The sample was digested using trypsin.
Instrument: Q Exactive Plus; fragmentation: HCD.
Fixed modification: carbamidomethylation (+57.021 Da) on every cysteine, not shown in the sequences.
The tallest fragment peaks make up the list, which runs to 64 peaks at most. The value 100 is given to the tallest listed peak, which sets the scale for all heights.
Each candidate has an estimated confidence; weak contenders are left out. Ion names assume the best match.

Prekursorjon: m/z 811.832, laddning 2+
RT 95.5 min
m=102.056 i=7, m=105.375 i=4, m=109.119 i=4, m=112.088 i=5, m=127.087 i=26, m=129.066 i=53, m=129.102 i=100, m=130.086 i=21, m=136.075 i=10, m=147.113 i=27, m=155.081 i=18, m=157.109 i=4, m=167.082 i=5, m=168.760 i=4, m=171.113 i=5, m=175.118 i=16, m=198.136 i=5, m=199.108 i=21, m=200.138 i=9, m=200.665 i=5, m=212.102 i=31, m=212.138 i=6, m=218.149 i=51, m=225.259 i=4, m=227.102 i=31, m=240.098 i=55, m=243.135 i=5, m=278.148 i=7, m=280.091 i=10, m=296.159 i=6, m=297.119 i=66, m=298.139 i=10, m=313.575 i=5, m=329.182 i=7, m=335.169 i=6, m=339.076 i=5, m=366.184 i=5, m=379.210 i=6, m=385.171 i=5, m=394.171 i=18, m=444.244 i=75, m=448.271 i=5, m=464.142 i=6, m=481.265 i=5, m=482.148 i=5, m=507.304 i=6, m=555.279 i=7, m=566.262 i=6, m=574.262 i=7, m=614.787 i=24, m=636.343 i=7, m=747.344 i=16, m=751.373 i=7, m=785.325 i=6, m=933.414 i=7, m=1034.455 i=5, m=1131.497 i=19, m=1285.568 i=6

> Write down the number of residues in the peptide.
It has 15 residues.

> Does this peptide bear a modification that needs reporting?
Yes. The peptide carries the following: acetylation on the N-terminus and phosphorylation on S1.

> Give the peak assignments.
147.113 y1
218.149 y2
444.244 y4
747.344 y7
933.414 y9
1034.455 y10
1131.497 y11
566.262 y11 2+
614.787 y12 2+
1285.568 y13
129.102 y1-H2O
130.086 y1-NH3
200.138 y2-H2O
329.182 y3-H2O
555.279 y5-H2O
240.098 b2-H3PO4
297.119 b3-H3PO4
394.171 b4-H3PO4
127.087 GP-CO internal
155.081 GP internal
171.113 PT-CO internal
199.108 PT internal
227.102 EP internal
278.148 PPT-H2O internal
296.159 PPT internal
298.139 PEA internal
385.171 PTGE internal
102.056 imm. E

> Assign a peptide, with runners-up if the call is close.
(ac)-S(ph)QGPPTGESSEPEAK
Match confidence: 0.99

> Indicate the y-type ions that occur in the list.
y1, y2, y4, y7, y9, y10, y11, y12 and y13.